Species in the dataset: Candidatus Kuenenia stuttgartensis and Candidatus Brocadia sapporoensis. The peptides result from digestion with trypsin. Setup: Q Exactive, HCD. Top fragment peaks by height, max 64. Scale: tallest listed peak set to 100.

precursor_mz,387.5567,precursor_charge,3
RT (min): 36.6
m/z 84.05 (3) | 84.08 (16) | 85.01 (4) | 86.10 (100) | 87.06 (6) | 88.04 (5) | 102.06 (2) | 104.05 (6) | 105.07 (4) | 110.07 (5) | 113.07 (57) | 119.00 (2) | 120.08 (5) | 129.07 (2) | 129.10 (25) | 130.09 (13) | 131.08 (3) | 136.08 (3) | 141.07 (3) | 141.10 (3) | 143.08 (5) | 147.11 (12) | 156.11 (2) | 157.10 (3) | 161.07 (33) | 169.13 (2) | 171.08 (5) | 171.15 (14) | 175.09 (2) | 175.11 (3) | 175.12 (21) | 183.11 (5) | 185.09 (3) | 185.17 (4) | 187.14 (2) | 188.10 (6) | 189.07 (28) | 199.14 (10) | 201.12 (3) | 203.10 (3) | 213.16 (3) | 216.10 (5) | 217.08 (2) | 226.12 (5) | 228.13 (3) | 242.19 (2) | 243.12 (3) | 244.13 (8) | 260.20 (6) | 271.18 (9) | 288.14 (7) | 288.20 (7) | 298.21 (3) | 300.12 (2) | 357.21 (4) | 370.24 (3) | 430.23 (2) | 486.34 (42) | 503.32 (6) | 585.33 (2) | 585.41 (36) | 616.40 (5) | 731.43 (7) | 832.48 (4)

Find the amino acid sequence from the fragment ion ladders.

For precursor m/z 387.5567 and charge 3+: neutral mass 1159.648 Da.

From a start of water plus a proton (19.018), the y ions read from the C-terminal end:
y1 147.11: +128.09 = K
y2 260.20: +113.09 = L/I
y4 503.32: +243.12 = possibly D + K, or G + W, or R + S
y5 616.40: +113.08 = L/I
y6 731.43: +115.03 = D
y7 832.48: +101.05 = T
From: last y ion; to: whole peptide (MH+); difference: 328.18 = residues not identified by this step

b ions read from the N-terminal end; the starting point is a proton (1.007):
b2 228.13: +227.12 = possibly A + R, or L/I + N, or Q + V
b4 430.23: +202.10 = perhaps T + T

Given the precursor mass, the b ion at 228.13 and the y ion at 832.48 break bonds that are 101.05 apart: T

From these steps alone: (227.12 Da)TTDL(243.12 Da)LK. Mass does not tell L from I, so L stands for either.

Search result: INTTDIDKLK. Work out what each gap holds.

227.12 Da is IN, whose residues add up to 227.127.
243.12 Da is DK, whose residues add up to 243.122.
The whole peptide comes to 1159.645 Da, against 1159.648 measured.

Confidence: confident, 99%
Identified fragments: {"y1": 147.11, "y2": 260.20, "y4": 503.32, "y5": 616.40, "y6": 731.43, "y7": 832.48, "b2": 228.13, "b4": 430.23, "y1-H2O": 129.10, "y1-NH3": 130.09, "y2-H2O": 242.19, "y6-H2O²⁺": 357.21, "immonium K-NH3": 84.08, "immonium L/I": 86.10, "immonium N": 87.06, "immonium D": 88.04}